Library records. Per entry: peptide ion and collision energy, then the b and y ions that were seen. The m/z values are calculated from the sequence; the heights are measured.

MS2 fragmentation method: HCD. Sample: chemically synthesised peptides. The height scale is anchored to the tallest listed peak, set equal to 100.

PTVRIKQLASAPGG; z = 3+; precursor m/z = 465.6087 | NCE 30
(133.061,1%) [y2] (199.108,5%) [b2] (230.114,100%) [y3] (298.176,1%) [b3] (301.151,2%) [y4]
(348.232,1%) [b6 2+] (412.261,5%) [b7 2+] (454.277,7%) [b4] (468.803,6%) [b8 2+] (504.322,13%) [b9 2+]
(547.838,13%) [b10 2+] (567.361,6%) [b5] (583.356,35%) [b11 2+] (649.383,1%) [y13 2+] (660.393,2%) [b13 2+]
(695.456,3%) [b6] (823.515,3%) [b7] (936.599,2%) [b8] (1007.636,2%) [b9]

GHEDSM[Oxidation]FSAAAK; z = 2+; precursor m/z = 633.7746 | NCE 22
(147.113,13%) [y1] (195.088,100%) [b2] (218.150,13%) [y2] (289.187,8%) [y3] (324.130,36%) [b3]
(360.224,4%) [y4] (439.157,15%) [b4] (447.256,6%) [y5] (454.166,2%) [b8 2+] (525.203,7%) [b10 2+]
(526.189,4%) [b5] (560.722,4%) [b11 2+] (594.325,7%) [y6] (605.264,13%) [y11 2+] (673.225,5%) [b6]
(741.360,4%) [y7] (820.293,6%) [b7] (828.392,14%) [y8] (907.325,4%) [b8] (943.419,35%) [y9]
(978.362,6%) [b9] (1049.399,10%) [b10] (1072.462,84%) [y10] (1120.436,12%) [b11]

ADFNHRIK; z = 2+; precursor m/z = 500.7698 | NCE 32
(147.113,23%) [y1] (187.071,15%) [b2] (260.197,9%) [y2] (277.182,9%) [y4 2+] (334.140,7%) [b3]
(334.204,18%) [y5 2+] (371.175,19%) [b6 2+] (407.738,100%) [y6 2+] (416.298,18%) [y3] (427.717,5%) [b7 2+]
(465.251,42%) [y7 2+] (553.357,46%) [y4] (585.242,3%) [b5] (667.400,40%) [y5] (741.343,15%) [b6]
(814.468,24%) [y6] (854.427,9%) [b7] (929.495,3%) [y7]

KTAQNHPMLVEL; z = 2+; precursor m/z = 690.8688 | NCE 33
(132.102,24%) [y1] (230.150,6%) [b2] (261.145,8%) [y2] (340.677,15%) [b6 2+] (360.213,4%) [y3]
(389.204,21%) [b7 2+] (454.724,100%) [b8 2+] (511.266,83%) [b9 2+] (543.289,4%) [b5] (560.800,29%) [b10 2+]
(625.322,22%) [b11 2+] (680.347,64%) [b6] (701.390,8%) [y6] (777.400,3%) [b7] (908.441,12%) [b8]
(1021.525,16%) [b9] (1120.593,9%) [b10] (1151.588,3%) [y10] (1252.635,6%) [y11]

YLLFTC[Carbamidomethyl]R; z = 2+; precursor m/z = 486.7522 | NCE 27
(175.119,2%) [y1] (277.155,40%) [b2] (292.136,1%) [y4 2+] (335.150,2%) [y2] (348.679,3%) [y5 2+]
(390.239,4%) [b3] (405.221,1%) [y6 2+] (436.197,16%) [y3] (537.307,1%) [b4] (583.266,45%) [y4]
(696.350,100%) [y5] (809.434,10%) [y6]

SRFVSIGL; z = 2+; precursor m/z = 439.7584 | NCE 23
(132.102,27%) [y1] (189.123,74%) [y2] (244.140,1%) [b2] (289.158,1%) [b5 2+] (302.207,5%) [y3]
(345.700,1%) [b6 2+] (374.211,3%) [b7 2+] (389.239,3%) [y4] (391.209,1%) [b3] (490.277,14%) [b4]
(577.309,26%) [b5] (690.393,100%) [b6] (747.415,57%) [b7]

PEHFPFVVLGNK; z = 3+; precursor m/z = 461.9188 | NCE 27
(147.113,9%) [y1] (216.134,6%) [y4 2+] (256.119,7%) [b4 2+] (261.156,18%) [y2] (265.668,13%) [y5 2+]
(304.645,19%) [b5 2+] (318.177,48%) [y3] (378.179,36%) [b6 2+] (427.713,17%) [b7 2+] (431.261,94%) [y4]
(437.263,12%) [y8 2+] (477.248,5%) [b8 2+] (511.230,51%) [b4] (530.330,100%) [y5] (608.283,12%) [b5]
(629.398,44%) [y6] (755.351,72%) [b6] (776.466,14%) [y7] (854.420,33%) [b7] (953.488,11%) [b8]

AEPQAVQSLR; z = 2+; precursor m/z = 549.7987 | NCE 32
(175.119,9%) [y1] (201.087,10%) [b2] (288.203,1%) [y2] (298.140,1%) [b3] (375.235,6%) [y3]
(401.233,2%) [y7 2+] (449.759,100%) [y8 2+] (497.235,1%) [b5] (503.294,12%) [y4] (602.362,15%) [y5]
(673.399,47%) [y6] (801.458,18%) [y7] (898.510,32%) [y8]

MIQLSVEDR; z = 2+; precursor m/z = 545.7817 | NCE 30
(175.119,13%) [y1] (245.132,27%) [b2] (290.146,12%) [y2] (303.148,5%) [y5 2+] (373.190,34%) [b3]
(419.188,20%) [y3] (423.719,5%) [y7 2+] (480.261,2%) [y8 2+] (486.274,3%) [b4] (518.257,14%) [y4]
(573.307,1%) [b5] (605.289,73%) [y5] (718.373,75%) [y6] (846.432,100%) [y7] (959.516,9%) [y8]

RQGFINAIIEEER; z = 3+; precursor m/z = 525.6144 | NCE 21
(175.119,3%) [y1] (245.132,1%) [b4 2+] (281.627,1%) [y4 2+] (301.674,2%) [b5 2+] (304.162,3%) [y2]
(338.169,19%) [y5 2+] (342.188,1%) [b3] (358.696,7%) [b6 2+] (394.214,48%) [b7 2+] (394.711,23%) [y6 2+]
(430.230,2%) [y7 2+] (433.204,10%) [y3] (450.756,14%) [b8 2+] (487.251,1%) [y8 2+] (489.257,8%) [b4]
(507.298,6%) [b9 2+] (543.793,1%) [y9 2+] (562.247,41%) [y4] (571.819,1%) [b10 2+] (602.341,11%) [b5]
(675.331,100%) [y5] (716.384,14%) [b6] (787.421,53%) [b7] (788.415,37%) [y6] (859.452,6%) [y7]
(900.505,21%) [b8] (973.495,2%) [y8] (1013.589,1%) [b9]

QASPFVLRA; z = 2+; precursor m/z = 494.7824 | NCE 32
(200.103,21%) [b2] (246.156,7%) [y2] (287.135,10%) [b3] (303.192,1%) [y5 2+] (351.719,53%) [y6 2+]
(359.240,29%) [y3] (395.235,5%) [y7 2+] (450.259,9%) [b8 2+] (458.309,41%) [y4] (605.377,44%) [y5]
(702.430,100%) [y6] (789.462,75%) [y7] (860.499,13%) [y8]